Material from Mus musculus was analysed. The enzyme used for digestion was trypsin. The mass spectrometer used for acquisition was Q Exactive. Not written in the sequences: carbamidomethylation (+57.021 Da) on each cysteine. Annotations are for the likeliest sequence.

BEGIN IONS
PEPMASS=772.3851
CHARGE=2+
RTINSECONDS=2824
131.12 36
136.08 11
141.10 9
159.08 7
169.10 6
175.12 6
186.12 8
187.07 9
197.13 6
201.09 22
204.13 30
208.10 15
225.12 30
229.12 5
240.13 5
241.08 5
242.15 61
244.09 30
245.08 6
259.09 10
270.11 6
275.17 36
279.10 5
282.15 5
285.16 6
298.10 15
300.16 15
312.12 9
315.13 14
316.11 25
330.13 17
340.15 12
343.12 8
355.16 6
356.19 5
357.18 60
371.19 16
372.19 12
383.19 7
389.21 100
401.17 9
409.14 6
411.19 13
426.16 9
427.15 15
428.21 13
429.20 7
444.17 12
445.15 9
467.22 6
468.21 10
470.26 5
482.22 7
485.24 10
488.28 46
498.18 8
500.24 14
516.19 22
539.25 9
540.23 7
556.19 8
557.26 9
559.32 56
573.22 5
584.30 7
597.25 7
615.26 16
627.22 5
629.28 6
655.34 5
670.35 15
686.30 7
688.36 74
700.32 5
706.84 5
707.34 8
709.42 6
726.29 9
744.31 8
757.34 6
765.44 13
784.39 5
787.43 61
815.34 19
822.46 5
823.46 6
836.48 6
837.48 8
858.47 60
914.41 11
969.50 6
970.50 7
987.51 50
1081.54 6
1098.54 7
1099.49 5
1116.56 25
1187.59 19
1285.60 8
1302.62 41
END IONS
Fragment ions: none made
Ranking: not identified